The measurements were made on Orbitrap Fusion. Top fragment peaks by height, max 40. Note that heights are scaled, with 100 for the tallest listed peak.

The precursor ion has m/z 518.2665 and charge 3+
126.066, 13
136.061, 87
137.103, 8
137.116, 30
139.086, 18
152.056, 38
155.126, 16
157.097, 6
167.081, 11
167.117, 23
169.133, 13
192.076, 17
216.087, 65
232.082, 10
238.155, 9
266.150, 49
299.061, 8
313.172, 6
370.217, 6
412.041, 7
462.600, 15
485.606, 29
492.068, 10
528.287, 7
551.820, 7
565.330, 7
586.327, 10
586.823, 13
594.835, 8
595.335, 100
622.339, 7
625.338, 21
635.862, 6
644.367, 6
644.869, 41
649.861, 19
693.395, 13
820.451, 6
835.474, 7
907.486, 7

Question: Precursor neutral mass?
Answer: Taking the proton mass 1.00728 off the m/z and then multiplying by 3 gives 1551.778 Da.

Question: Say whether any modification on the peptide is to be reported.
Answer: Yes, it is modified: phosphorylation on S1, a heavy SILAC label on R6 and a heavy SILAC label on K14.

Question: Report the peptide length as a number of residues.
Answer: 14 residues.

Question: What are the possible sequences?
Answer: S[Phospho]PVSTR[Label:13C(6)15N(4)]PLPSASQK[Label:13C(6)15N(2)] (0.99)

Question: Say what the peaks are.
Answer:
* 155.126 = y1
* 370.217 = y3
* 528.287 = y5
* 625.338 = y6
* 313.172 = y6 2+
* 835.474 = y8
* 551.820 = y10 2+
* 595.335 = y11 2+
* 644.869 = y12 2+
* 693.395 = y13 2+
* 462.600 = y13 3+
* 137.116 = y1-H2O
* 586.327 = y11-H2O 2+
* 635.862 = y12-H2O 2+
* 167.081 = b2-H3PO4
* 266.150 = b3-H3PO4
* 586.823 = b12-H3PO4 2+
* 485.606 = prec-H3PO4 3+